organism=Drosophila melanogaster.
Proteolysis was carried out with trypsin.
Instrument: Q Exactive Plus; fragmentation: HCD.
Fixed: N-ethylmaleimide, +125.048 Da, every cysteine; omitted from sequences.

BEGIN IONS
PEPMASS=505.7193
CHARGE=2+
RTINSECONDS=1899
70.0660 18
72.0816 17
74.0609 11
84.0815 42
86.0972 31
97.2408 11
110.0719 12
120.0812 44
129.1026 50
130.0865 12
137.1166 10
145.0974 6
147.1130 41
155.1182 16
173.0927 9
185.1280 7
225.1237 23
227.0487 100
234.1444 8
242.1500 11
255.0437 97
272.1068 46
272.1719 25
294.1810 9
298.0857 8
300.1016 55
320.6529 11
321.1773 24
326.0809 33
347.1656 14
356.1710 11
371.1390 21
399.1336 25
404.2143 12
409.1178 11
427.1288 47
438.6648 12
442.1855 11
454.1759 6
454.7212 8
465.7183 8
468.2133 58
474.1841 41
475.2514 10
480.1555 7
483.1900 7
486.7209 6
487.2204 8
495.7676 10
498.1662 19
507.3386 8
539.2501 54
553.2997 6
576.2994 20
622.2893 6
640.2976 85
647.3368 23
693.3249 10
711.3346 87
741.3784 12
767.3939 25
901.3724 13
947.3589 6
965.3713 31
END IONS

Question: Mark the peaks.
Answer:
m/z 147.1130: y1 +K
m/z 234.1444: y2 +S
m/z 321.1773: y3 +S
m/z 468.2133: y4 +M[Oxidation]
m/z 539.2501: y5 +A
m/z 640.2976: y6 +T
m/z 320.6529: y6²⁺
m/z 711.3346: y7 +A
m/z 356.1710: y7²⁺
m/z 300.1016: b2 +CA
m/z 371.1390: b3 +A
m/z 129.1026: y1-H2O
m/z 130.0865: y1-NH3
m/z 404.2143: y4-CH4SO
m/z 475.2514: y5-CH4SO
m/z 576.2994: y6-CH4SO
m/z 622.2893: y6-H2O
m/z 647.3368: y7-CH4SO
m/z 693.3249: y7-H2O
m/z 347.1656: y7-H2O²⁺
m/z 454.1759: b4-H2O
m/z 272.1068: a2
m/z 74.0609: imm. T
m/z 84.0815: imm. K-NH3

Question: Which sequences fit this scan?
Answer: CAATAM[Oxidation]SSK (confidence 99%)

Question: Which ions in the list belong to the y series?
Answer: y1, y2, y3, y4, y5, y6 and y7.

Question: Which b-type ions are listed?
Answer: b2 and b3.

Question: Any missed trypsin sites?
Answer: Missed cleavages: none.